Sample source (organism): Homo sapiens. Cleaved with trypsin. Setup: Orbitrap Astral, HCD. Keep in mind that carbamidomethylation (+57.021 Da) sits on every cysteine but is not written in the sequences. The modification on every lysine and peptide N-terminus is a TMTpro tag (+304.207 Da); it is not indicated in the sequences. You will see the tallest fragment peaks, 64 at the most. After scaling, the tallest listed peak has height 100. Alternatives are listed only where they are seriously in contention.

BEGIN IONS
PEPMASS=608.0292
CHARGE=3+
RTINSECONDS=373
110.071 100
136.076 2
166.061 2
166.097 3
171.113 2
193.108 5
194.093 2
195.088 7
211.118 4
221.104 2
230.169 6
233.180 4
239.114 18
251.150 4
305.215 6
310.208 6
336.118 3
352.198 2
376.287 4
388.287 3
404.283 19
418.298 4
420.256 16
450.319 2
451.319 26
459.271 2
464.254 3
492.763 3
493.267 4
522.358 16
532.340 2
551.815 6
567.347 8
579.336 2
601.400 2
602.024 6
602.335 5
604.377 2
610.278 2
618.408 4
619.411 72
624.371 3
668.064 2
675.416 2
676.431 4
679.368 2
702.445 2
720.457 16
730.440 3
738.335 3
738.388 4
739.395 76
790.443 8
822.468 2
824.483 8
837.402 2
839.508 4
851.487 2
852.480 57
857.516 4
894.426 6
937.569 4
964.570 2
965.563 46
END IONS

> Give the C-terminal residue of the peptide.
K = lysine.

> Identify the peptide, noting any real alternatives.
VYGDIIHTPAK
How sure: 0.99

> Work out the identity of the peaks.
immonium H (110.071), immonium Y (136.076), internal HT-CO (211.118), internal HT-H2O (221.104), internal HT (239.114), internal IH (251.150), intact tag (305.215), y3++ (310.208), internal YGD (336.118), internal IHT (352.198), a1 (376.287), b1 (404.283), y5-H2O++ (420.256), y1 (451.319), y2 (522.358), b7++ (551.815), b2 (567.347), y3-H2O (601.400), parent-H2O+++ (602.024), b8++ (602.335), y3 (619.411), b3 (624.371), y4-H2O (702.445), y4 (720.457), b4 (739.395), a5 (824.483), y5-H2O (839.508), b5 (852.480), y5 (857.516), a6 (937.569), b6 (965.563)
Likely also present: LWADHGVQACFGR (3+), giving b2 (604.377), y5 (610.278), b3 (675.416), y6 (738.335), b4 (790.443), y7 (837.402), y8 (894.426)